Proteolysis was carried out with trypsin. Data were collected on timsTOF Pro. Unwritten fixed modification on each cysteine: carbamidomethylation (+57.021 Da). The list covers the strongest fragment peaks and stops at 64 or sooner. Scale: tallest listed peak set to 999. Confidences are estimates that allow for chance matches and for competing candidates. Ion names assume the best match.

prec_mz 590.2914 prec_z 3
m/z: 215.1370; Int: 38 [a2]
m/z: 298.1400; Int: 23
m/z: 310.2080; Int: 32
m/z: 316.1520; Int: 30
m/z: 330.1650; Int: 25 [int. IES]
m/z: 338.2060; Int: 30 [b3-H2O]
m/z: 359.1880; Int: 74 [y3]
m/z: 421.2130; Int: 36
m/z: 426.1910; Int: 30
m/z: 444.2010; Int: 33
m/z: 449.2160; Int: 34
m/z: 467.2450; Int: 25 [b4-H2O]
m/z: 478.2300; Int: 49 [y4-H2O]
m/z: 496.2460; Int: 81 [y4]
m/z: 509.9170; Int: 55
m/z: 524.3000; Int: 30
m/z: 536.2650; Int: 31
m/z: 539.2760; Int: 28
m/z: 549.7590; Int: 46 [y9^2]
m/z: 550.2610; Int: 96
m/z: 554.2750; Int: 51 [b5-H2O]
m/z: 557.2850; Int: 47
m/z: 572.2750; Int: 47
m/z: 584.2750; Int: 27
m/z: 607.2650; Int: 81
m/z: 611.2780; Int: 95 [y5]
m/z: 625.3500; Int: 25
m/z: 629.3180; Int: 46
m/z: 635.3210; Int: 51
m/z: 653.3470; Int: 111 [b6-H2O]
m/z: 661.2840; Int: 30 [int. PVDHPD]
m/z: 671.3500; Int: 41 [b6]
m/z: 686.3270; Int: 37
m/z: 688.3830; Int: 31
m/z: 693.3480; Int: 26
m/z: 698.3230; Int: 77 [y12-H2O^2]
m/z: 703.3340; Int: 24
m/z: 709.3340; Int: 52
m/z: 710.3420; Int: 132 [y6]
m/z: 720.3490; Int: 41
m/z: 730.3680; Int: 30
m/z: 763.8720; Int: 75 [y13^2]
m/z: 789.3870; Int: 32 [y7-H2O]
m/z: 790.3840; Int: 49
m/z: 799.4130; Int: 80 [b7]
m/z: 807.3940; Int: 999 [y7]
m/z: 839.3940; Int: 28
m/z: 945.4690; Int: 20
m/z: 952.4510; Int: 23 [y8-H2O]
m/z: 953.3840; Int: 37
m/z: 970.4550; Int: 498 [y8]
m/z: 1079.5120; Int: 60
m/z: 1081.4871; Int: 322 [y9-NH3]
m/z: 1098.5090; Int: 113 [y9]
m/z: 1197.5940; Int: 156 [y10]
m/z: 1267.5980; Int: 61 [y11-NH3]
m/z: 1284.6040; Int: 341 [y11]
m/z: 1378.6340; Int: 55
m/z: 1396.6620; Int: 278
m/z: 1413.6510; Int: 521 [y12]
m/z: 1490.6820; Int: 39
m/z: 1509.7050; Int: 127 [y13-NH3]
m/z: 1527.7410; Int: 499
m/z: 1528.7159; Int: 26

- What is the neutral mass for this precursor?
  The value is 1767.852 Da, the product of (m/z − 1.00728) and 3.

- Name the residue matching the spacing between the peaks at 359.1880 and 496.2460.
  A difference of 137.0580 is observed; it matches histidine (H), residue mass 137.0589.

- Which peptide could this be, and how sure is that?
    ELIESVQYPVDHPDK - 0.99

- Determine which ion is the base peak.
  m/z 807.3940 = y7; the last 7 residues (PVDHPDK), charge 1+.